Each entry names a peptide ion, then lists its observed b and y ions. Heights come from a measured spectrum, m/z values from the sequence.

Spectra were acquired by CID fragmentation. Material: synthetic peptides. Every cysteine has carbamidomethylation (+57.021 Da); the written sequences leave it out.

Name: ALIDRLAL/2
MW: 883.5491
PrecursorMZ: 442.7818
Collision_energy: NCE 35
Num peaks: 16
132.10 8 y(1)
185.13 33 b(2)
203.14 9 y(2)
298.21 9 b(3)
316.22 2 y(3)
341.72 2 b(6)(2+)
350.72 25 y(6)(2+)
377.23 35 b(7)(2+)
407.26 5 y(7)(2+)
413.24 2 b(4)
472.32 3 y(4)
569.34 5 b(5)
587.35 36 y(5)
682.42 18 b(6)
700.44 100 y(6)
753.46 57 b(7)

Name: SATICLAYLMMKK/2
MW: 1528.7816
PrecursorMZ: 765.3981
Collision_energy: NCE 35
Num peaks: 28
260.12 11 b(3)
275.21 7 y(2)
373.21 8 b(4)
406.25 10 y(3)
407.22 4 y(6)(2+)
442.74 3 y(7)(2+)
499.28 3 y(8)(2+)
533.24 3 b(5)
537.29 30 y(4)
579.30 16 y(9)(2+)
635.84 22 y(10)(2+)
646.32 7 b(6)
650.37 29 y(5)
686.36 71 y(11)(2+)
692.35 4 b(12)(2+)
717.36 8 b(7)
721.88 16 y(12)(2+)
813.44 50 y(6)
880.42 5 b(8)
884.47 65 y(7)
993.51 8 b(9)
997.56 53 y(8)
1124.55 9 b(10)
1157.59 100 y(9)
1255.59 7 b(11)
1270.67 14 y(10)
1371.72 4 y(11)
1383.68 6 b(12)

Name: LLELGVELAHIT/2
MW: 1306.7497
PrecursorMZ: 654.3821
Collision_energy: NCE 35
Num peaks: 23
227.18 19 b(2)
233.15 6 y(2)
356.22 31 b(3)
370.21 35 y(3)
441.25 36 y(4)
469.30 26 b(4)
526.32 12 b(5)
538.31 62 b(10)(2+)
541.30 14 y(10)(2+)
554.33 35 y(5)
594.85 37 b(11)(2+)
597.84 9 y(11)(2+)
625.39 40 b(6)
683.37 63 y(6)
754.43 25 b(7)
782.44 32 y(7)
839.46 100 y(8)
867.52 23 b(8)
938.56 47 b(9)
952.55 44 y(9)
1075.61 45 b(10)
1081.59 45 y(10)
1188.70 6 b(11)

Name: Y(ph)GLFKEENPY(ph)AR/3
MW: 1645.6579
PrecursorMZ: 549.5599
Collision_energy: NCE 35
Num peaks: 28
175.12 3 y(1)
245.10 2 y(3)(2+)
246.16 3 y(2)
293.62 100 y(4)(2+)
301.06 9 b(2)
345.16 2 b(5)(2+)
350.64 25 y(5)(2+)
409.68 3 b(6)(2+)
414.14 22 b(3)
415.17 8 y(6)(2+)
474.20 13 b(7)(2+)
479.69 2 y(7)(2+)
489.19 10 y(3)
531.22 92 b(8)(2+)
543.73 43 y(8)(2+)
561.21 10 b(4)
579.75 2 b(9)(2+)
586.24 83 y(4)
617.27 36 y(9)(2+)
673.81 6 y(10)(2+)
689.31 3 b(5)
700.28 8 y(5)
701.26 8 b(10)(2+)
702.32 7 y(11)(2+)
736.78 2 b(11)(2+)
818.35 4 b(6)
947.39 10 b(7)
1061.43 21 b(8)

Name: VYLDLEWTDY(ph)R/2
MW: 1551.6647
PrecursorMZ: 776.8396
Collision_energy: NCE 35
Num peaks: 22
263.14 10 b(2)
376.22 14 b(3)
410.65 2 y(5)(2+)
418.15 42 y(2)
491.25 17 b(4)
531.72 24 y(7)(2+)
533.18 27 y(3)
589.23 6 y(8)(2+)
604.33 24 b(5)
634.22 46 y(4)
645.77 62 y(9)(2+)
727.31 77 y(10)(2+)
733.38 100 b(6)
820.30 87 y(5)
919.46 46 b(7)
949.35 35 y(6)
1020.50 12 b(8)
1062.43 19 y(7)
1135.53 20 b(9)
1177.46 31 y(8)
1290.54 27 y(9)
1378.56 14 b(10)

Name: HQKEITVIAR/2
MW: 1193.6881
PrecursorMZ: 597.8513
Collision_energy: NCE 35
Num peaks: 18
175.12 2 y(1)
246.16 3 y(2)
266.12 25 b(2)
359.24 6 y(3)
394.22 3 b(3)
458.31 4 y(4)
465.29 2 y(8)(2+)
523.26 1 b(4)
529.32 18 y(9)(2+)
559.36 15 y(5)
636.35 4 b(5)
672.44 15 y(6)
801.48 40 y(7)
836.46 2 b(7)
929.58 100 y(8)
949.55 2 b(8)
1020.58 7 b(9)
1057.64 12 y(9)

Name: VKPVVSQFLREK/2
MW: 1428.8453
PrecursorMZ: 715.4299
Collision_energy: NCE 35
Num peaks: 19
228.17 1 b(2)
432.26 3 y(3)
503.79 3 y(8)(2+)
523.36 1 b(5)
545.34 2 y(4)
553.32 1 y(9)(2+)
577.86 2 b(10)(2+)
601.85 100 y(10)(2+)
642.38 4 b(11)(2+)
665.90 5 y(11)(2+)
692.41 4 y(5)
820.47 2 y(6)
907.50 8 y(7)
998.60 1 b(9)
1006.57 6 y(8)
1105.64 1 y(9)
1154.70 2 b(10)
1202.69 18 y(10)
1283.75 2 b(11)

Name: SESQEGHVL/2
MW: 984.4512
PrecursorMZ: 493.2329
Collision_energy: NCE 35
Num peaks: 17
217.08 44 b(2)
231.17 3 y(2)
304.11 6 b(3)
368.23 5 y(3)
378.15 2 b(7)(2+)
385.20 20 y(7)(2+)
425.25 27 y(4)
427.69 15 b(8)(2+)
432.17 5 b(4)
449.72 3 y(8)(2+)
554.29 23 y(5)
561.22 11 b(5)
618.24 1 b(6)
682.35 11 y(6)
755.30 4 b(7)
769.38 100 y(7)
854.36 6 b(8)

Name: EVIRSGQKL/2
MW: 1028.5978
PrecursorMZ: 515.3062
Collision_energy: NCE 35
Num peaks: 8
229.12 20 b(2)
342.20 4 b(3)
344.71 33 y(6)(2+)
401.25 100 y(7)(2+)
450.78 17 y(8)(2+)
498.30 12 b(4)
688.41 81 y(6)
801.49 38 y(7)

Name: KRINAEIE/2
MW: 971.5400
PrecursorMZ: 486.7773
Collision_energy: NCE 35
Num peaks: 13
148.06 5 y(1)
261.14 17 y(2)
285.20 3 b(2)
356.71 14 b(6)(2+)
390.19 9 y(3)
398.29 3 b(3)
413.25 100 b(7)(2+)
422.73 2 y(7)(2+)
512.33 5 b(4)
583.37 5 b(5)
712.41 36 b(6)
825.49 16 b(7)
844.45 2 y(7)

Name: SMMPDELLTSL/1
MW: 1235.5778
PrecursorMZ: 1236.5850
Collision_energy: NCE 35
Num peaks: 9
546.35 3 y(5)
562.20 2 b(5)
675.39 5 y(6)
691.24 7 b(6)
804.33 33 b(7)
887.47 95 y(8)
917.41 62 b(8)
1018.51 100 y(9)
1105.49 63 b(10)

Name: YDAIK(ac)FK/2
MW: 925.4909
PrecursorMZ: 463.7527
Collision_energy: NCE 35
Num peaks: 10
147.11 2 y(1)
279.10 55 b(2)
294.18 12 y(2)
324.71 2 y(5)(2+)
350.13 25 b(3)
577.37 26 y(4)
633.32 5 b(5)
648.41 100 y(5)
763.43 16 y(6)
780.39 3 b(6)